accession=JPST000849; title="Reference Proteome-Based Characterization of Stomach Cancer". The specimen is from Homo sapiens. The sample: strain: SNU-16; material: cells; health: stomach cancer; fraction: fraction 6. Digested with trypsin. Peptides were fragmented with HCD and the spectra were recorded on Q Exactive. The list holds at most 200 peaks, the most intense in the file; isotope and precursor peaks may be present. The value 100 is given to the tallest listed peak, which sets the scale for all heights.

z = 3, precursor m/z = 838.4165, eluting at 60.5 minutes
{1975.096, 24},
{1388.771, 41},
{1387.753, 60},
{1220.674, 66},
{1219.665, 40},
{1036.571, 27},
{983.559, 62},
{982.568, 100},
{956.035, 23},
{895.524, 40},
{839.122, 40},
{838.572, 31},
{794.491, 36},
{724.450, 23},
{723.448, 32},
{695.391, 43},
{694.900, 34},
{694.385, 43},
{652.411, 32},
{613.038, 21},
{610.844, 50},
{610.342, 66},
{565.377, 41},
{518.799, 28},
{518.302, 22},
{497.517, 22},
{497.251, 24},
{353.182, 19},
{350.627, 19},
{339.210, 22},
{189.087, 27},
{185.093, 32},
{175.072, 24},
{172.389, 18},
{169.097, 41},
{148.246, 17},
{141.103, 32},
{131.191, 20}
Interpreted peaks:
  565.377 y5
  652.411 y6
  723.448 y7
  794.491 y8
  895.524 y9
  982.568 y10
  175.072 b2
  724.450 y7 isotope
Likeliest peptide: SSSSSSQPEHSAM[Oxidation]LVSTAASPSLIK[Label:13C(6)15N(2)] (confidence 0.90)
PTMs: oxidation on M13 and a heavy SILAC label on K25 | Molecular formula: C97[13C]6H173N27[15N]2O41S | Theoretical neutral mass: 2512.2206 Da | Mass error: +2.8 ppm | Matched intensity: 24% | Bond coverage: 7 of 24 | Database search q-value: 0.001 | From protein: Lamina-associated polypeptide 2, isoform alpha (TMPO, P42166) | Residues: 291-315